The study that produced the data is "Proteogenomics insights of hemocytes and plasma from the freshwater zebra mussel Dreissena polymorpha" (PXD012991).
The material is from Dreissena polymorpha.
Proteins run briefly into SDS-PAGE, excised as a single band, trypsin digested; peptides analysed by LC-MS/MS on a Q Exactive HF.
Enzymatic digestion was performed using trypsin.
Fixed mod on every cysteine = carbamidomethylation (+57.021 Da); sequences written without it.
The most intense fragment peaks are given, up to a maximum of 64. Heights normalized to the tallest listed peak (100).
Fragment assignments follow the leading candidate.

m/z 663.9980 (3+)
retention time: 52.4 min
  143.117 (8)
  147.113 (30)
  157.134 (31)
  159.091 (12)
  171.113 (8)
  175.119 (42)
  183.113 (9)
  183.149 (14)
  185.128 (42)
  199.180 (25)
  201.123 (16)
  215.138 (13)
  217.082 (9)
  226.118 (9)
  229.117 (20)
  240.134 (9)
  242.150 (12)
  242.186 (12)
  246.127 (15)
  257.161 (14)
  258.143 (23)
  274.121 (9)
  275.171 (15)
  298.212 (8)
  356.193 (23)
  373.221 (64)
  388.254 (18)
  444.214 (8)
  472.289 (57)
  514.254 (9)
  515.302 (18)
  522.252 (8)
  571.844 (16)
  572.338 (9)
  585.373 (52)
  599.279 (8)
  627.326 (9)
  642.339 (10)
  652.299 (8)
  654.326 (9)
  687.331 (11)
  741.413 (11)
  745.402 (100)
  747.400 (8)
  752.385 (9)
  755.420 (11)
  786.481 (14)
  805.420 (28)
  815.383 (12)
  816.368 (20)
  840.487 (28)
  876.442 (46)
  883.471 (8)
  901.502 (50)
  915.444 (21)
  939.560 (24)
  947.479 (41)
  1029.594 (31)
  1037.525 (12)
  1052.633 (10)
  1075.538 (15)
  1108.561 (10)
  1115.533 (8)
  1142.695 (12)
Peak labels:
| m/z | ion |
|---|---|
| 175.119 | y1 |
| 373.221 | y3 |
| 472.289 | y4 |
| 585.373 | y5 |
| 745.402 | y6 |
| 876.442 | y7 |
| 947.479 | y8 |
| 1075.538 | y9 |
| 229.117 | b2 |
| 444.214 | b4 |
| 687.331 | b6 |
| 816.368 | b7 |
| 915.444 | b8 |
| 522.252 | b9++ |
| 356.193 | y3-NH3 |
| 201.123 | a2 |
| 217.082 | DT internal |
| 246.127 | CI-CO internal |
| 274.121 | CI internal |
Suggested sequence: IDTNKDEVQAMCIVPTR
Probability correct: 0.99
Chemical formula: C82H140N24O29S2; Calculated monoisotopic mass: 1988.9659 Da; Precursor error: +3.1 ppm; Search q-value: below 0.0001; Organism: Dreissena polymorpha; Order not shown by the fragments: I1-D2, T3-N4, K5-D6, P15-T16